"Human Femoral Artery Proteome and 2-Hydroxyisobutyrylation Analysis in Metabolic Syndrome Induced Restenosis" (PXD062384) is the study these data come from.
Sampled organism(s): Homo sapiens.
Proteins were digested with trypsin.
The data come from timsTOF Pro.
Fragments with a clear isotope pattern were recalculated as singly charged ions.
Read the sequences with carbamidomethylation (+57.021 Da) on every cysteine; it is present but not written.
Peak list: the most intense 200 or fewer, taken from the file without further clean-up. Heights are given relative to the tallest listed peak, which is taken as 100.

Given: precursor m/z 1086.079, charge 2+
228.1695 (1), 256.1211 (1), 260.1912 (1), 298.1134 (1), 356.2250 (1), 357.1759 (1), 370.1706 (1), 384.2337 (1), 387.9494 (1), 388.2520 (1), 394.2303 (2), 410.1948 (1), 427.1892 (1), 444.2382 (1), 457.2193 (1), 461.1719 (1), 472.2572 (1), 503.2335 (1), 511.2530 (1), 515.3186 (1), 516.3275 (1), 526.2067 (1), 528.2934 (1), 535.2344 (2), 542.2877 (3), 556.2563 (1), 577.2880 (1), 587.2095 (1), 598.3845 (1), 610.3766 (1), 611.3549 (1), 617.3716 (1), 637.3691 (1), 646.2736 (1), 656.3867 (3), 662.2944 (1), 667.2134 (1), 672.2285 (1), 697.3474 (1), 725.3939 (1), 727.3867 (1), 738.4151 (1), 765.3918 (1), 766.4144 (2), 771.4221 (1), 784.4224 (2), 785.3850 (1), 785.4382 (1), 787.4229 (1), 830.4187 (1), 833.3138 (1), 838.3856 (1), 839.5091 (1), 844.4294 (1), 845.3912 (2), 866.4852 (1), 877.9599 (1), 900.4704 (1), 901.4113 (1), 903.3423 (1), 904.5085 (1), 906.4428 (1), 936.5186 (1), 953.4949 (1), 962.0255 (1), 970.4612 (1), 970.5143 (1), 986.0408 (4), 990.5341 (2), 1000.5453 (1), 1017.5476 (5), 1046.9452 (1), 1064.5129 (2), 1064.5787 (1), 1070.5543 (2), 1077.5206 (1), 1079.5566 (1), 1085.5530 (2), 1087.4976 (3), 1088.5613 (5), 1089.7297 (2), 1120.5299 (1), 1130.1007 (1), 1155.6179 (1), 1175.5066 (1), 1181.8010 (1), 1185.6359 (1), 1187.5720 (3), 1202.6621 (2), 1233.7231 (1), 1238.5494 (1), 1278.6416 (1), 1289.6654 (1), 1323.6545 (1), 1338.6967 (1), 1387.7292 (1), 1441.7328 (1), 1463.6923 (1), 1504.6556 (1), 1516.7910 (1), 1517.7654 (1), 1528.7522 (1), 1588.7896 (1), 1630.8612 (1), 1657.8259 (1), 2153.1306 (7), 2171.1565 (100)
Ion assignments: p = 2171.16, y10 = 1017.55, y11 = 1088.56, y18(2+) = 986.04, b5 = 542.29, b7 = 784.42, y11-H2O = 1070.55, b7-H2O = 766.41, y17(2+) = 936.52, b6-H2O = 637.37, y5 = 515.32, y13 = 1387.73, b8 = 970.51, y14 = 1516.79
Proposed peptide: EAVKNLEWIAGGTWTPSALK (prob. 90%)
Formula: C100H155N25O29 | Monoisotopic mass: 2170.1423 Da | Share of listed intensity explained: 55% | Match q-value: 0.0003 | Source protein: Collagen alpha-2(VI) chain (COL6A2, P12110) | Location: 689-708